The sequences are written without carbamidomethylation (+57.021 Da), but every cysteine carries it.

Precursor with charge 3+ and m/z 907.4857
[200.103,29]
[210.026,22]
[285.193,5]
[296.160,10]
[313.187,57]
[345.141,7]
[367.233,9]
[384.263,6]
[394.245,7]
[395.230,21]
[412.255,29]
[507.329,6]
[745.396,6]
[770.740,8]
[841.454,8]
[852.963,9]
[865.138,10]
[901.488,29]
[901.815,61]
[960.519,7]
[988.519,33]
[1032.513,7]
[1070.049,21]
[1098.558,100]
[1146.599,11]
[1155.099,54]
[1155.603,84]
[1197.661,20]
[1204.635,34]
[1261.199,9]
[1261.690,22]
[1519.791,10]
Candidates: {"QALVIGYGDVGKGSSQSLRQEGMIVK": 0.90}
Mods: none; Theoretical neutral mass: 2719.4327 Da; Explained intensity: 81%; Bonds covered: 8 of 25; Organism: Pseudomonas aeruginosa; Measured neutral mass: 2719.435 Da; Residues whose order the peaks leave open: Q1-A2, G8-V10, G11-K12, G13-K26
Peak assignments: 1098.56 is y_21++; 1155.60 is y_22++ M+1; 901.82 is parent-NH3+++; 313.19 is b_3; 1155.10 is y_22++; 1204.64 is y_23++; 988.52 is y_19++; 412.26 is b_4; 200.10 is b_2; 901.49 is parent-H2O+++; 395.23 is b_4-NH3; 1070.05 is y_20++; 296.16 is b_3-NH3; 1519.79 is y_14; 852.96 is y_16++; 394.25 is b_4-H2O; 507.33 is b_5-H2O; 384.26 is a_4; 285.19 is a_3

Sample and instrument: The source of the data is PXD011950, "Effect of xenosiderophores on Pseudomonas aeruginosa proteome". Species sampled: Pseudomonas aeruginosa PAO1. The digest was prepared with trypsin. Data were collected on Q Exactive.